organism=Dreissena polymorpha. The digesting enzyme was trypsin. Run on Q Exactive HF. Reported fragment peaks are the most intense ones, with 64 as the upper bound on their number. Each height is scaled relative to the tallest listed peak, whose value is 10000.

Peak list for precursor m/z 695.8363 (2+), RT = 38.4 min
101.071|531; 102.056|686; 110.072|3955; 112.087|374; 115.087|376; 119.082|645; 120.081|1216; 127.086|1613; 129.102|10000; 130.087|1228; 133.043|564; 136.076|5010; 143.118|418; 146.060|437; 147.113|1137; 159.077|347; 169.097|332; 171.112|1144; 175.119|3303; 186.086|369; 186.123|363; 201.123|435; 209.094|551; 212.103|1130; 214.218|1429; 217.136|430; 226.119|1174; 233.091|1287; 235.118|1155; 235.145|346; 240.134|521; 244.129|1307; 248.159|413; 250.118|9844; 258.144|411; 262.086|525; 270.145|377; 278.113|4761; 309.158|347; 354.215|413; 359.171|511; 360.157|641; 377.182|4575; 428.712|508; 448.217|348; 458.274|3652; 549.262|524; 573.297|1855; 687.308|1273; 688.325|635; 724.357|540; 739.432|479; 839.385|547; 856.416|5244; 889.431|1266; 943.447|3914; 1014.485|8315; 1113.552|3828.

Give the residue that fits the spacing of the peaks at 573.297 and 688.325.
The spacing of 115.028 matches aspartate (D), whose residue mass is 115.027.

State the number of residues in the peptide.
13 amino acid residues.

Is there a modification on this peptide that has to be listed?
No.

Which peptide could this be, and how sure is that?
- NYVASPADDSPVR (99%)

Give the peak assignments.
112.087 imm. R-NH3 | 136.076 imm. Y | 143.118 internal VA-CO | 159.077 internal AS | 169.097 internal PA | 171.112 internal VA | 175.119 y1 | 240.134 internal VAS-H2O | 250.118 a2 | 258.144 internal VAS | 278.113 b2 | 354.215 y3-NH3 | 359.171 b3-H2O | 360.157 b3-NH3 | 377.182 b3 | 428.712 y8^2 | 448.217 b4 | 458.274 y4 | 573.297 y5 | 688.325 y6 | 839.385 y8-NH3 | 856.416 y8 | 943.447 y9 | 1014.485 y10 | 1113.552 y11

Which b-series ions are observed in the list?
b2, b3 and b4.